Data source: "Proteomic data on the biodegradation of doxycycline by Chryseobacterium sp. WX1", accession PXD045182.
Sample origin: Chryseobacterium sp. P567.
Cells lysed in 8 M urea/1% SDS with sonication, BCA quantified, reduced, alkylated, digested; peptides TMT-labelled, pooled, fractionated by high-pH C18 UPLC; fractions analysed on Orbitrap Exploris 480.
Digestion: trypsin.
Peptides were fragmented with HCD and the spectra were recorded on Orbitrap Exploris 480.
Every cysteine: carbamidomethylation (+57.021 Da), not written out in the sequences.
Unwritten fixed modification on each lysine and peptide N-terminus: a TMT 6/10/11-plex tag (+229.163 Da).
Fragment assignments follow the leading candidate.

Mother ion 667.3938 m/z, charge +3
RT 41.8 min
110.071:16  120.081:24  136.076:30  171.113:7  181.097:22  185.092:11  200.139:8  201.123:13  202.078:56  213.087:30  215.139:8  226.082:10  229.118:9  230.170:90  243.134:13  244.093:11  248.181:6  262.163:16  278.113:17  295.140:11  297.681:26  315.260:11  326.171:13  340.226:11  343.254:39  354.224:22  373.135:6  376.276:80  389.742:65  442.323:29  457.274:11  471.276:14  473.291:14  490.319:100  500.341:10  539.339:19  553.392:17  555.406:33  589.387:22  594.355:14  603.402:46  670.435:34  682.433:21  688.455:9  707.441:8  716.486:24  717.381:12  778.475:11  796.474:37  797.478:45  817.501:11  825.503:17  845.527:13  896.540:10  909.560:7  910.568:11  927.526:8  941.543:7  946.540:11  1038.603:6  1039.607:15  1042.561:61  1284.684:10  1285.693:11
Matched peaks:
mz,ion
110.071,Imm-H
136.076,Imm-Y
230.170,tag ion
262.163,b(3)^2
297.681,b(4)^2
354.224,b(5)^2
376.276,y(1)
389.742,b(6)^2
471.276,b(7)^2
473.291,y(2)-NH3
490.319,y(2)
589.387,y(3)
594.355,b(4)
688.455,y(4)
707.441,b(5)
778.475,b(6)
817.501,y(5)
941.543,b(7)
946.540,y(6)
Proposed sequence: VGHAIAYIEEVVNK
ID confidence: 99%
Modified residues: only the fixed ones
Theoretical neutral mass: 1999.1508 Da
Mass error: +4.4 ppm
Explained intensity: 40%
Cleavages seen: 11 of 13
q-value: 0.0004
Protein: Acyl carrier protein (acpP, A0A0N0IUJ0)
Location: 66-79
Specificity: one end was not made by the enzyme
Order not shown by the fragments: V1-H3